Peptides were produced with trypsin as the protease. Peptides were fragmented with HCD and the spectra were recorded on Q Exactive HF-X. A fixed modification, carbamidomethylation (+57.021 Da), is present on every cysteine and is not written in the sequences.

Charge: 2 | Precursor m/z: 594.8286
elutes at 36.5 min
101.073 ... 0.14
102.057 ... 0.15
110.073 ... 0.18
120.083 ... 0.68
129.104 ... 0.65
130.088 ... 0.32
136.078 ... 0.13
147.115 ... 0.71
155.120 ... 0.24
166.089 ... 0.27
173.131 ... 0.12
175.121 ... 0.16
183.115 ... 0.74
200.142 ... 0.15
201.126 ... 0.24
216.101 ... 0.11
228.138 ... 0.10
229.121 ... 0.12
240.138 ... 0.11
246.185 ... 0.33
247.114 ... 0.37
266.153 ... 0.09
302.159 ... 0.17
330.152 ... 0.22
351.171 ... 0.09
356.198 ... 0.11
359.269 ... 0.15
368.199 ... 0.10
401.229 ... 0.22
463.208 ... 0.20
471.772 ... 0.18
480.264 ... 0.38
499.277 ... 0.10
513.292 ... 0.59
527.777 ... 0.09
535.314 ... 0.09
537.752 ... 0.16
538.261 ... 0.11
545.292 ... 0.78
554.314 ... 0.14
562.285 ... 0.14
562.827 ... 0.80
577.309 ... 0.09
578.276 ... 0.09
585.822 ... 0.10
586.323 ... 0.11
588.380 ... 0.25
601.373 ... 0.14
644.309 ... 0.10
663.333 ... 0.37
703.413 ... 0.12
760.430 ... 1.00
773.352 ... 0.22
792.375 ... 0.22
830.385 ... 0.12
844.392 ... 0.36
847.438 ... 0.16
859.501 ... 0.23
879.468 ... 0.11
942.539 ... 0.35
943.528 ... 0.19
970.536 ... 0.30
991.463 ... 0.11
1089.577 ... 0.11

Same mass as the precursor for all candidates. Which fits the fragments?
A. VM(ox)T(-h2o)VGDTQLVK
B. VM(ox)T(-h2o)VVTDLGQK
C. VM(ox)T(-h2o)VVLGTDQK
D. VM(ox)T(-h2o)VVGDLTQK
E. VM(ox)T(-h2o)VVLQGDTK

A, i.e. VM(ox)T(-h2o)VGDTQLVK. How many b and y ions match? 13 for A, 9 for B, 9 for C, 9 for D and 9 for E.

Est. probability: 90%
Explained peaks: 101.07 is Q immonium, 129.10 is y1-H2O, 130.09 is y1-NH3, 147.12 is y1, 183.12 is b2-CH4SO, 240.14 is internal-T(-h2o)VG, 246.19 is y2, 247.11 is b2, 266.15 is b3-CH4SO, 302.16 is a3, 330.15 is b3, 359.27 is y3, 471.77 is y9++, 513.29 is y10-CH4SO++, 545.29 is y10++, 562.83 is precursor-CH4SO++, 585.82 is precursor-H2O++, 586.32 is precursor-H2O++ 13C, 588.38 is y5, 703.41 is y6, 760.43 is y7, 830.39 is b8, 859.50 is y8, 879.47 is b9-CH4SO, 942.54 is y9, 1089.58 is y10